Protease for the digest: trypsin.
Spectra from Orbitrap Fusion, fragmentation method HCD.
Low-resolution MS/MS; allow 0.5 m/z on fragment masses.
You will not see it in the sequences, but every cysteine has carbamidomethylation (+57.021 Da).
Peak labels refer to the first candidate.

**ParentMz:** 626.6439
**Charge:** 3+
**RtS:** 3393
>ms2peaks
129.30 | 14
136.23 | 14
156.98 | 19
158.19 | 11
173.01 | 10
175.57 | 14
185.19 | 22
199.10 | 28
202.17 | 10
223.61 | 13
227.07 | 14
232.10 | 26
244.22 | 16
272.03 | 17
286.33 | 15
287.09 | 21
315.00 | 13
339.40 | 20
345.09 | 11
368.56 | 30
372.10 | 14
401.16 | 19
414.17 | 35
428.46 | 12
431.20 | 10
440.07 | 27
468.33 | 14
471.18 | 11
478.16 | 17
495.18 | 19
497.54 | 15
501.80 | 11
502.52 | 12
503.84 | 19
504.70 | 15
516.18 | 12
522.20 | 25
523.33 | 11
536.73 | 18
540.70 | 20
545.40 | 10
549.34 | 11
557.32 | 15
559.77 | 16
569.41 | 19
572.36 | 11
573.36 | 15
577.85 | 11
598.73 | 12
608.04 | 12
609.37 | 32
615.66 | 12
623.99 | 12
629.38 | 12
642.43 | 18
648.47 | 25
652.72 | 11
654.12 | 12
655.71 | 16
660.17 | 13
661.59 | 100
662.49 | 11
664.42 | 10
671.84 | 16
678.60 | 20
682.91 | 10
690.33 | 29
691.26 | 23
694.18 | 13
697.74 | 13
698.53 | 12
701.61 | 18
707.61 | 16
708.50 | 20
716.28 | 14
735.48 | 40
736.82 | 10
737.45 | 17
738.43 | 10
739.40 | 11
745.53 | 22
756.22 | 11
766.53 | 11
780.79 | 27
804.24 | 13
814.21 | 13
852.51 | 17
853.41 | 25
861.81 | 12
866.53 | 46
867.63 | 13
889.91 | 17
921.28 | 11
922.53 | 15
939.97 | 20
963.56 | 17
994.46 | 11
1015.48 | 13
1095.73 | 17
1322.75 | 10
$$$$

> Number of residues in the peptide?
Residues: 18.

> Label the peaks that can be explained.
232.10	y2
468.33	y4
678.60	y6
735.48	y7
368.56	y7(2+)
866.53	y8
1095.73	y10
661.59	y12(2+)
804.24	y15(2+)
861.81	y16(2+)
889.91	y17(2+)
272.03	b3
557.32	b6
572.36	b11(2+)
244.22	a3
852.51	b17(2+) or y16-H2O(2+)
994.46	y9 or b10-H2O
867.63	y8 isotope

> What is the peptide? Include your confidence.
* VGDGLDPETQMGPLVHGR, probability 0.99